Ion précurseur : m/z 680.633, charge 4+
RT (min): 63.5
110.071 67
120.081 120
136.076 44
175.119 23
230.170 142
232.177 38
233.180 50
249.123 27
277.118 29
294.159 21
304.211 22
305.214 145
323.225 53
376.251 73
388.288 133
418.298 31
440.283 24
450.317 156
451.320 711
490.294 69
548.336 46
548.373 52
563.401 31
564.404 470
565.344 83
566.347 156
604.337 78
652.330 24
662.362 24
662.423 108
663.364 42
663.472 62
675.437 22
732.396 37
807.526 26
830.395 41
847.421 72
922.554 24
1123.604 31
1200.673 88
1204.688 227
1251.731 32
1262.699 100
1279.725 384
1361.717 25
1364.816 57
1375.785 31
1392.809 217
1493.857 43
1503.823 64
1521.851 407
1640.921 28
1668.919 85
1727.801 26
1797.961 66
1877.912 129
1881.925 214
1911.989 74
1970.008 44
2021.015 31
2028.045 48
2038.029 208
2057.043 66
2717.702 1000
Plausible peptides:
- [TMTpro]-ANNQDK[TMTpro]LEFEDGSVLK[TMTpro], 99%
Mods: a TMTpro tag on the N-terminus, a TMTpro tag on K6 and a TMTpro tag on K16
Matched intensity: 51%
Bonds covered: 15 of 15
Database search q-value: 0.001
Taxon: Rattus norvegicus
Neutral mass: 2718.503 Da
Stretches of unproven order: none
Peaks accounted for: 451.320 y1 | 564.404 y2 | 1521.851 b8 | 1279.725 b6 | 1392.809 b7 | 305.214 cleaved tag | 120.081 F immonium | 1262.699 b6-NH3 | 1668.919 b9 | 604.337 b3 | 376.251 b1 | 847.421 b5 | 490.294 b2 | 1797.961 b10 | 2057.043 b13 | 663.472 y3 | 1364.816 a7 | 548.336 int(DK[TMTpro]) | 1970.008 b12 | 1493.857 a8 | 830.395 b5-NH3 | 732.396 b4 | 1251.731 a6 | 1375.785 b7-NH3 | 277.118 int(EF) | 1640.921 a9 | 249.123 int(EF-CO) | 807.526 y5 | 922.554 y6 | 675.437 int(K[TMTpro]LE)

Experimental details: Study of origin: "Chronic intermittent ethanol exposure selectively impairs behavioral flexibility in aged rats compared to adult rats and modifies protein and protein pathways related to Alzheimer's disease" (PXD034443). The sample derives from Rattus norvegicus. Recorded for this sample: material: hippocampus; time: young adult (8 weeks old at start); tmt mix: ethanol gavage and water gavage rats; fraction: 22. For digestion, trypsin was used. MS instrument: Q Exactive HF.